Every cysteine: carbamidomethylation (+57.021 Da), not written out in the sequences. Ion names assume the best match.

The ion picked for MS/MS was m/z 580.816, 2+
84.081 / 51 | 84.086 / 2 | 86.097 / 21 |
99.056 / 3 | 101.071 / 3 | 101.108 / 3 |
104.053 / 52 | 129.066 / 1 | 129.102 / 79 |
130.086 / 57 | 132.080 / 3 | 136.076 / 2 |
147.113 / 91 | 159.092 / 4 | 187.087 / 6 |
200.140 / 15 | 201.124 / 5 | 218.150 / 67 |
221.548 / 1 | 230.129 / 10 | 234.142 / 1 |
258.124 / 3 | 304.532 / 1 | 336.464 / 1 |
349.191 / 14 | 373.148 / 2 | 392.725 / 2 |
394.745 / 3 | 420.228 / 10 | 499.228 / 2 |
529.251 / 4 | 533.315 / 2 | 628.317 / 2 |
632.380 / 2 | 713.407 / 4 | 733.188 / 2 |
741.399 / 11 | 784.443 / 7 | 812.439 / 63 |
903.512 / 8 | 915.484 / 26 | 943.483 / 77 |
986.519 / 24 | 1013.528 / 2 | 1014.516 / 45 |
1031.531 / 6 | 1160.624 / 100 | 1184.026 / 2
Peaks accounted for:
y1: 147.113
y2: 218.150
y3: 349.191
y4: 420.228
y5: 533.315
y6: 632.380
y7++: 394.745
y8: 903.512
b2: 258.124
b3: 373.148
b4: 529.251
b5: 628.317
b6: 741.399
b7: 812.439
b8: 943.483
b9: 1014.516
y1-H2O: 129.102
y1-NH3: 130.086
y2-H2O: 200.140
y2-NH3: 201.124
a2: 230.129
a6: 713.407
a7: 784.443
a8: 915.484
a9: 986.519
precursor: 1160.624
Imm-K-NH3: 84.081
Imm-L/I: 86.097
Imm-K: 101.108
Imm-M: 104.053
Imm-W: 159.092
Match: AWDRVLAMAK [99%]
Modifications: none
Formula: C52H85N15O13S
Calculated mass: 1159.6172 Da
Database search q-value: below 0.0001
From protein: Ketol-acid reductoisomerase (NADP(+)) (ilvC, A0A060HPS6)
Protein's organism: Nitrososphaera viennensis

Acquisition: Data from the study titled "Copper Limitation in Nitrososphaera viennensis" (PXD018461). The origin of the sample is Nitrososphaera viennensis EN76. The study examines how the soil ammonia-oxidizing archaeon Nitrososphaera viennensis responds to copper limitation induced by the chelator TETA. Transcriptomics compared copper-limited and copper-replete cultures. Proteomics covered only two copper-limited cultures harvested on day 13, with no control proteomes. Sample conditions: strain: EN76; material: cells; treatment: copper limitation (TETA chelator); time: 13 days; extract: TRIzol protein extract. Proteins were digested with trypsin. MS used: Q Exactive Plus. These are deconvoluted peaks, so an ion of higher charge, the precursor included, can appear at its 1+ m/z.